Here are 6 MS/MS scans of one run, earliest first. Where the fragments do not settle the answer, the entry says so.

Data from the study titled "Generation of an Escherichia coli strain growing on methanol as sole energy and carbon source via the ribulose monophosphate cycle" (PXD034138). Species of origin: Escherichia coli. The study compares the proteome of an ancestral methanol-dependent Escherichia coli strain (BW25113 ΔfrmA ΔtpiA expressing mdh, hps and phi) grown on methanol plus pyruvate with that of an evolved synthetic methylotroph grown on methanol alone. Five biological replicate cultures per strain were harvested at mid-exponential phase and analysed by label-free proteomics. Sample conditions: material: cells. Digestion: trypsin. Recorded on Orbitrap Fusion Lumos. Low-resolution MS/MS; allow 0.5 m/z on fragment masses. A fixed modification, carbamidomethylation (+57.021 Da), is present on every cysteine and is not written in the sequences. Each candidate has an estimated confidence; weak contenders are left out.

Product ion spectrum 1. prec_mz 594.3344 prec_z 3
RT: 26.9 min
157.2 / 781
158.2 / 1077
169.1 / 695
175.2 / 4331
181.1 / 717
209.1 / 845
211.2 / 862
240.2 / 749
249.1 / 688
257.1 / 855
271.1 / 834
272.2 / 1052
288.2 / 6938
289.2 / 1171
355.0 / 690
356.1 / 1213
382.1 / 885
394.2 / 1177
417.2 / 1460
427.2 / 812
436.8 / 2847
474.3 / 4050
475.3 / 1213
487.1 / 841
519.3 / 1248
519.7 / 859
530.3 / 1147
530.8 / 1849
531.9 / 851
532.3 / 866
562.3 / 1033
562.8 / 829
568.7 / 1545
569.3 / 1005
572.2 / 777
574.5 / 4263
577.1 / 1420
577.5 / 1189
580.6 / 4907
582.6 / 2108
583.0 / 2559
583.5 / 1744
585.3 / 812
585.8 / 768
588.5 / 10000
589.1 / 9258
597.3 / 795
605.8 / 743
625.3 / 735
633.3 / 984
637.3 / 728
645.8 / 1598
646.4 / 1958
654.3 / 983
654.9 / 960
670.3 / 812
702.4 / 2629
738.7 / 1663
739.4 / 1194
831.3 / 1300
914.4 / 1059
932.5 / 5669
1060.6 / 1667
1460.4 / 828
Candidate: RVQTARPNRIN[Deamidated]GEIR
How sure: 0.95
Molecular formula: C73H129N29O23 | Share of listed intensity explained: 45%
Peaks accounted for:
157.2 / 781 "y1-H2O+"
158.2 / 1077 "y1-NH3+"
169.1 / 695 "?"
175.2 / 4331 "y1+"
181.1 / 717 "?"
209.1 / 845 "y3++"
211.2 / 862 "?"
240.2 / 749 "?"
249.1 / 688 "?"
257.1 / 855 "?"
271.1 / 834 "y2-NH3+"
272.2 / 1052 "?"
288.2 / 6938 "y2+"
289.2 / 1171 "?"
355.0 / 690 "?"
356.1 / 1213 "?"
382.1 / 885 "?"
394.2 / 1177 "?"
417.2 / 1460 "y3+"
427.2 / 812 "?"
436.8 / 2847 "b11+++"
474.3 / 4050 "y4+"
475.3 / 1213 "y4+ isotope"
487.1 / 841 "y8++"
519.3 / 1248 "?"
519.7 / 859 "?"
530.3 / 1147 "?"
530.8 / 1849 "?"
531.9 / 851 "?"
532.3 / 866 "?"
562.3 / 1033 "?"
562.8 / 829 "?"
568.7 / 1545 "?"
569.3 / 1005 "?"
572.2 / 777 "y5-NH3+"
574.5 / 4263 "?"
577.1 / 1420 "?"
577.5 / 1189 "?"
580.6 / 4907 "?"
582.6 / 2108 "?"
583.0 / 2559 "?"
583.5 / 1744 "?"
585.3 / 812 "?"
585.8 / 768 "?"
588.5 / 10000 "prec-H2O+++"
589.1 / 9258 "y5+"
597.3 / 795 "b10++"
605.8 / 743 "?"
625.3 / 735 "?"
633.3 / 984 "?"
637.3 / 728 "?"
645.8 / 1598 "b11-NH3++ or b11-H2O++"
646.4 / 1958 "?"
654.3 / 983 "b11++"
654.9 / 960 "?"
670.3 / 812 "?"
702.4 / 2629 "y6+"
738.7 / 1663 "?"
739.4 / 1194 "?"
831.3 / 1300 "?"
914.4 / 1059 "?"
932.5 / 5669 "?"
1060.6 / 1667 "?"
1460.4 / 828 "?"

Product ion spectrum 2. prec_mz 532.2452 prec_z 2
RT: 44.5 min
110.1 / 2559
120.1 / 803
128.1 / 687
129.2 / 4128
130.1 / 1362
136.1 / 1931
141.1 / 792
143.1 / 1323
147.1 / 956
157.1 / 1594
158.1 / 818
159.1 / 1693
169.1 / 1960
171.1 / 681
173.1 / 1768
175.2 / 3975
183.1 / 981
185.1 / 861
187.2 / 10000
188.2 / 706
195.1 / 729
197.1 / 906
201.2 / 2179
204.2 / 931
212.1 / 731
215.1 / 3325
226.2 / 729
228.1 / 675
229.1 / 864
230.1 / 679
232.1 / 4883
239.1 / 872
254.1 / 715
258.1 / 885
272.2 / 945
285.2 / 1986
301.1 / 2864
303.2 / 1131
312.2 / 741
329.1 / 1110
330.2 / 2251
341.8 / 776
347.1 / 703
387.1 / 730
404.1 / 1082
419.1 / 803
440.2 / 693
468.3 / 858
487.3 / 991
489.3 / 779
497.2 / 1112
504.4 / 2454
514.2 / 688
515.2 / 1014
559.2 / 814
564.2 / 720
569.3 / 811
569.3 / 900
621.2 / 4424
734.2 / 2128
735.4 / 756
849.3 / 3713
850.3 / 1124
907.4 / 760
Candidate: TLDLGCGN[Deamidated]GR
How sure: 0.99
Molecular formula: C41H70N14O17S | Share of listed intensity explained: 45%
Peaks accounted for:
110.1 / 2559 "?"
120.1 / 803 "?"
128.1 / 687 "?"
129.2 / 4128 "?"
130.1 / 1362 "?"
136.1 / 1931 "?"
141.1 / 792 "?"
143.1 / 1323 "?"
147.1 / 956 "?"
157.1 / 1594 "y1-H2O+"
158.1 / 818 "?"
159.1 / 1693 "?"
169.1 / 1960 "?"
171.1 / 681 "?"
173.1 / 1768 "?"
175.2 / 3975 "y1+"
183.1 / 981 "?"
185.1 / 861 "?"
187.2 / 10000 "a2+"
188.2 / 706 "?"
195.1 / 729 "?"
197.1 / 906 "b2-H2O+"
201.2 / 2179 "?"
204.2 / 931 "?"
212.1 / 731 "?"
215.1 / 3325 "b2+"
226.2 / 729 "?"
228.1 / 675 "?"
229.1 / 864 "?"
230.1 / 679 "?"
232.1 / 4883 "y2+"
239.1 / 872 "?"
254.1 / 715 "?"
258.1 / 885 "?"
272.2 / 945 "?"
285.2 / 1986 "?"
301.1 / 2864 "?"
303.2 / 1131 "?"
312.2 / 741 "b3-H2O+"
329.1 / 1110 "y3-H2O+"
330.2 / 2251 "b3+"
341.8 / 776 "?"
347.1 / 703 "y3+"
387.1 / 730 "y4-NH3+"
404.1 / 1082 "y4+"
419.1 / 803 "?"
440.2 / 693 "?"
468.3 / 858 "?"
487.3 / 991 "?"
489.3 / 779 "?"
497.2 / 1112 "?"
504.4 / 2454 "?"
514.2 / 688 "?"
515.2 / 1014 "?"
559.2 / 814 "?"
564.2 / 720 "y5+"
569.3 / 811 "?"
569.3 / 900 "?"
621.2 / 4424 "y6+"
734.2 / 2128 "y7+"
735.4 / 756 "y7+ isotope"
849.3 / 3713 "y8+"
850.3 / 1124 "y8+ isotope"
907.4 / 760 "?"

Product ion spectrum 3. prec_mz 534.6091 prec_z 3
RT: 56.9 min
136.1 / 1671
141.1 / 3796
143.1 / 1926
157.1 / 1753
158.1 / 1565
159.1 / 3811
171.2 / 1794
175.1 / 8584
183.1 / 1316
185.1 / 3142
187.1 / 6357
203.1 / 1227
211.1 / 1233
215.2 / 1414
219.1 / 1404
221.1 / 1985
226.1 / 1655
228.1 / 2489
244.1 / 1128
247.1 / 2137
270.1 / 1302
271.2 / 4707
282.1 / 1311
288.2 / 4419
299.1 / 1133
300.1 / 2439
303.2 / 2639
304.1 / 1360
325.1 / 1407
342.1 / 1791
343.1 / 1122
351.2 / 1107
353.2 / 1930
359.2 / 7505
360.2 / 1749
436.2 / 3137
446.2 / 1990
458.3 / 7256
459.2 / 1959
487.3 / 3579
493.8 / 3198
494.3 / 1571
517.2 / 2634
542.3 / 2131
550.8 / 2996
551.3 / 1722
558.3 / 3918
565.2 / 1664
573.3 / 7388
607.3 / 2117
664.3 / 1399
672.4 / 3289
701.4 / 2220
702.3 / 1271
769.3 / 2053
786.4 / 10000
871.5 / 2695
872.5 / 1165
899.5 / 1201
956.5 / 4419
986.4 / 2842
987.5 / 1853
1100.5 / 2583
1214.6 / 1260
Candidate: ADTTLNN[Deamidated]GLKDVPSR
How sure: 0.98
Molecular formula: C66H112N20O26 | Share of listed intensity explained: 48%
Peaks accounted for:
136.1 / 1671 "?"
141.1 / 3796 "?"
143.1 / 1926 "?"
157.1 / 1753 "y1-H2O+"
158.1 / 1565 "?"
159.1 / 3811 "a2+"
171.2 / 1794 "?"
175.1 / 8584 "y1+"
183.1 / 1316 "?"
185.1 / 3142 "?"
187.1 / 6357 "b2+"
203.1 / 1227 "?"
211.1 / 1233 "?"
215.2 / 1414 "?"
219.1 / 1404 "?"
221.1 / 1985 "?"
226.1 / 1655 "?"
228.1 / 2489 "?"
244.1 / 1128 "y2-H2O+"
247.1 / 2137 "?"
270.1 / 1302 "b3-H2O+"
271.2 / 4707 "?"
282.1 / 1311 "?"
288.2 / 4419 "b3+"
299.1 / 1133 "?"
300.1 / 2439 "?"
303.2 / 2639 "?"
304.1 / 1360 "?"
325.1 / 1407 "?"
342.1 / 1791 "y3-NH3+"
343.1 / 1122 "?"
351.2 / 1107 "y6++"
353.2 / 1930 "?"
359.2 / 7505 "y3+"
360.2 / 1749 "y3+ isotope"
436.2 / 3137 "y8++"
446.2 / 1990 "?"
458.3 / 7256 "y4+"
459.2 / 1959 "y4+ isotope"
487.3 / 3579 "?"
493.8 / 3198 "y9++"
494.3 / 1571 "?"
517.2 / 2634 "?"
542.3 / 2131 "?"
550.8 / 2996 "y10++"
551.3 / 1722 "?"
558.3 / 3918 "?"
565.2 / 1664 "?"
573.3 / 7388 "y5+"
607.3 / 2117 "y11++"
664.3 / 1399 "?"
672.4 / 3289 "?"
701.4 / 2220 "y6+"
702.3 / 1271 "y6+ isotope"
769.3 / 2053 "?"
786.4 / 10000 "?"
871.5 / 2695 "y8+"
872.5 / 1165 "y8+ isotope"
899.5 / 1201 "?"
956.5 / 4419 "?"
986.4 / 2842 "y9+"
987.5 / 1853 "y9+ isotope"
1100.5 / 2583 "y10+"
1214.6 / 1260 "?"

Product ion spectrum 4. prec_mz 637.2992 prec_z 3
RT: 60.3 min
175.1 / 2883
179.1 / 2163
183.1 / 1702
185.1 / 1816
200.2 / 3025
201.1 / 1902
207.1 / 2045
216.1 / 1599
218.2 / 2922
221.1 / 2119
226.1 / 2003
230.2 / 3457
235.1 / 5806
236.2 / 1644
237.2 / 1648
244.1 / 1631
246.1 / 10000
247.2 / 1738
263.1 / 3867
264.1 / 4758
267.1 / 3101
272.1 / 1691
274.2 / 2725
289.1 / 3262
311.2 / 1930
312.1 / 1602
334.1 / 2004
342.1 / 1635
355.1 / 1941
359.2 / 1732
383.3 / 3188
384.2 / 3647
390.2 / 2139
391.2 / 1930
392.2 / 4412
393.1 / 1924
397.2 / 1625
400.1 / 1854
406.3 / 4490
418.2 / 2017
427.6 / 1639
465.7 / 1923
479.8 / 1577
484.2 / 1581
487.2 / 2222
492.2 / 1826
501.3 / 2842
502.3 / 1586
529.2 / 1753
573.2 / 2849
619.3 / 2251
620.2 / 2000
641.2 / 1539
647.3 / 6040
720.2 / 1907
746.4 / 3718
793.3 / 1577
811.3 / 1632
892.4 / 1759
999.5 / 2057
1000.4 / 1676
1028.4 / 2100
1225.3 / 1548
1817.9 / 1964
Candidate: [Carbamyl]-YGAHGTSHFYVTQEAAK
How sure: 0.80
Other possibilities: other 0.20
Peaks accounted for:
175.1 / 2883 "?"
179.1 / 2163 "a1+"
183.1 / 1702 "?"
185.1 / 1816 "?"
200.2 / 3025 "y2-H2O+"
201.1 / 1902 "?"
207.1 / 2045 "b1+"
216.1 / 1599 "?"
218.2 / 2922 "y2+"
221.1 / 2119 "?"
226.1 / 2003 "?"
230.2 / 3457 "?"
235.1 / 5806 "?"
236.2 / 1644 "?"
237.2 / 1648 "?"
244.1 / 1631 "?"
246.1 / 10000 "b2-H2O+"
247.2 / 1738 "?"
263.1 / 3867 "?"
264.1 / 4758 "b2+"
267.1 / 3101 "?"
272.1 / 1691 "y3-NH3+"
274.2 / 2725 "?"
289.1 / 3262 "y3+"
311.2 / 1930 "?"
312.1 / 1602 "?"
334.1 / 2004 "?"
342.1 / 1635 "?"
355.1 / 1941 "?"
359.2 / 1732 "b7++"
383.3 / 3188 "?"
384.2 / 3647 "?"
390.2 / 2139 "?"
391.2 / 1930 "?"
392.2 / 4412 "?"
393.1 / 1924 "?"
397.2 / 1625 "?"
400.1 / 1854 "y4-H2O+"
406.3 / 4490 "?"
418.2 / 2017 "y4+"
427.6 / 1639 "b8++ or y11+++"
465.7 / 1923 "?"
479.8 / 1577 "?"
484.2 / 1581 "?"
487.2 / 2222 "?"
492.2 / 1826 "?"
501.3 / 2842 "b9++"
502.3 / 1586 "?"
529.2 / 1753 "b5+"
573.2 / 2849 "?"
619.3 / 2251 "?"
620.2 / 2000 "?"
641.2 / 1539 "y11++"
647.3 / 6040 "y6+"
720.2 / 1907 "y13++"
746.4 / 3718 "y7+"
793.3 / 1577 "?"
811.3 / 1632 "b14++"
892.4 / 1759 "y8-NH3+"
999.5 / 2057 "?"
1000.4 / 1676 "?"
1028.4 / 2100 "?"
1225.3 / 1548 "?"
1817.9 / 1964 "?"

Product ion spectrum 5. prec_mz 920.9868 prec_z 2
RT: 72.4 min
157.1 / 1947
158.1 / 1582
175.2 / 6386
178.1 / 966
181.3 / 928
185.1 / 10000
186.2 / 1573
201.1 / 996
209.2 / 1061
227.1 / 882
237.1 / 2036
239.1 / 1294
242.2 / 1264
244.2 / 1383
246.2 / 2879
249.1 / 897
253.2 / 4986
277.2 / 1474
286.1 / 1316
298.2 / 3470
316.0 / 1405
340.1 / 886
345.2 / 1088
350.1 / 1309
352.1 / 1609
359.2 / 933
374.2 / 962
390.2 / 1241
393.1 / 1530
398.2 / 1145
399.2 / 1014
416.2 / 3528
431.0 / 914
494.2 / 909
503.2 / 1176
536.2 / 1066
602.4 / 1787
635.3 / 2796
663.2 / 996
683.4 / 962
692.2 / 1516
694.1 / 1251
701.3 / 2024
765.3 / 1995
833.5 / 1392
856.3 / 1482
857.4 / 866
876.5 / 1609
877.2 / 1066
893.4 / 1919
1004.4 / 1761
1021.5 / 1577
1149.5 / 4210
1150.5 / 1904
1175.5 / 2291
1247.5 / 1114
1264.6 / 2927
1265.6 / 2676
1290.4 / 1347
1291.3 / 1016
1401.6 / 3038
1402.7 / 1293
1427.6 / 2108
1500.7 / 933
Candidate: no peptide assigned

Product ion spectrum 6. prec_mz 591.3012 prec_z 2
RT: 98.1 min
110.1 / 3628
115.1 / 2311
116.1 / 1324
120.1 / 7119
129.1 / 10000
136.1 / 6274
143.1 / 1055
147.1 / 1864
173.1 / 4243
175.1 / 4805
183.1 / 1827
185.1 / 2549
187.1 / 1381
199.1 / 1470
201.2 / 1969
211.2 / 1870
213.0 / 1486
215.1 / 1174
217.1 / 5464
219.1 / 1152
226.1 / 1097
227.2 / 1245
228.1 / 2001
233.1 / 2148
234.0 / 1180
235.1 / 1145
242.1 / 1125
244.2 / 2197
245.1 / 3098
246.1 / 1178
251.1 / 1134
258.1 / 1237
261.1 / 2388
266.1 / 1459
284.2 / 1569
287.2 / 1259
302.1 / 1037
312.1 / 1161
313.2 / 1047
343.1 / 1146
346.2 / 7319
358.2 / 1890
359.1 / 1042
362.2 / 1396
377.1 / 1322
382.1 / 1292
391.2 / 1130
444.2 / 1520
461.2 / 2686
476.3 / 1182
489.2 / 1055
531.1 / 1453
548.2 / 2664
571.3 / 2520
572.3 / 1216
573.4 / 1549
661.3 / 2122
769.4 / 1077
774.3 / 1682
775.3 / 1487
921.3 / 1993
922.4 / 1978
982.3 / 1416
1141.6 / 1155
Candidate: YPFLLSN[Deamidated]GNR
How sure: 0.95
Other possibilities: YPFLLSNGN[Deamidated]R 0.05
Localization is not certain.
Molecular formula: C54H80N14O16 | Share of listed intensity explained: 25%
Peaks accounted for, taking the likeliest candidate:
110.1 / 3628 "?"
115.1 / 2311 "?"
116.1 / 1324 "?"
120.1 / 7119 "Imm-F"
129.1 / 10000 "?"
136.1 / 6274 "?"
143.1 / 1055 "?"
147.1 / 1864 "?"
173.1 / 4243 "?"
175.1 / 4805 "y1+"
183.1 / 1827 "?"
185.1 / 2549 "?"
187.1 / 1381 "?"
199.1 / 1470 "?"
201.2 / 1969 "?"
211.2 / 1870 "?"
213.0 / 1486 "?"
215.1 / 1174 "?"
217.1 / 5464 "?"
219.1 / 1152 "?"
226.1 / 1097 "?"
227.2 / 1245 "?"
228.1 / 2001 "?"
233.1 / 2148 "a2+"
234.0 / 1180 "?"
235.1 / 1145 "?"
242.1 / 1125 "?"
244.2 / 2197 "?"
245.1 / 3098 "?"
246.1 / 1178 "?"
251.1 / 1134 "?"
258.1 / 1237 "?"
261.1 / 2388 "b2+"
266.1 / 1459 "?"
284.2 / 1569 "?"
287.2 / 1259 "?"
302.1 / 1037 "?"
312.1 / 1161 "?"
313.2 / 1047 "?"
343.1 / 1146 "?"
346.2 / 7319 "y3+"
358.2 / 1890 "?"
359.1 / 1042 "?"
362.2 / 1396 "?"
377.1 / 1322 "?"
382.1 / 1292 "?"
391.2 / 1130 "?"
444.2 / 1520 "y4-NH3+"
461.2 / 2686 "y4+"
476.3 / 1182 "?"
489.2 / 1055 "?"
531.1 / 1453 "?"
548.2 / 2664 "y5+"
571.3 / 2520 "?"
572.3 / 1216 "?"
573.4 / 1549 "?"
661.3 / 2122 "y6+"
769.4 / 1077 "?"
774.3 / 1682 "y7+"
775.3 / 1487 "?"
921.3 / 1993 "?"
922.4 / 1978 "?"
982.3 / 1416 "?"
1141.6 / 1155 "?"